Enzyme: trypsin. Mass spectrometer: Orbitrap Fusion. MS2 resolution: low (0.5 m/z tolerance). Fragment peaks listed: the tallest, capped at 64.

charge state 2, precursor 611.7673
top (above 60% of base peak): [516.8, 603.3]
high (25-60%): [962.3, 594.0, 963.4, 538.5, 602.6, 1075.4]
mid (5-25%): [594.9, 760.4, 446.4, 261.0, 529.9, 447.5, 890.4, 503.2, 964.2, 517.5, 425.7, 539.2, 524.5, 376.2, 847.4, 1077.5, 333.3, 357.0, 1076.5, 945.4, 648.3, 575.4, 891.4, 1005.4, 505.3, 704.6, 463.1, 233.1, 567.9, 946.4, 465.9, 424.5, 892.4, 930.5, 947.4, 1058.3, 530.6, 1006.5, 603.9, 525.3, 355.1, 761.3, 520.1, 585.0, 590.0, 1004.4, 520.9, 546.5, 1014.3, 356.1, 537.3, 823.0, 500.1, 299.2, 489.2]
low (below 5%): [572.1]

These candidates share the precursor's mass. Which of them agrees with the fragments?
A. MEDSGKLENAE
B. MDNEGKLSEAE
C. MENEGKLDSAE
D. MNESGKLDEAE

A, i.e. MEDSGKLENAE. b and y ion matches: 17 for A, 6 for B, 8 for C and 11 for D.

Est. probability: 99%
Assigned peaks: 333.3 -> y3 +NAE, 575.4 -> y5 +LE, 760.4 -> y7 +GK, 847.4 -> y8 +S, 962.3 -> y9 +D, 261.0 -> b2 +ME, 376.2 -> b3 +D, 463.1 -> b4 +S, 520.1 -> b5 +G, 648.3 -> b6 +K, 890.4 -> b8 +LE, 1004.4 -> b9 +N, 1075.4 -> b10 +A, 538.5 -> b10^2+, 945.4 -> y9-17, 1058.3 -> b10-17, 233.1 -> a2, 602.6 -> parent-18^2+, 891.4 -> b8 isotope, 963.4 -> y9 isotope, 1076.5 -> b10 isotope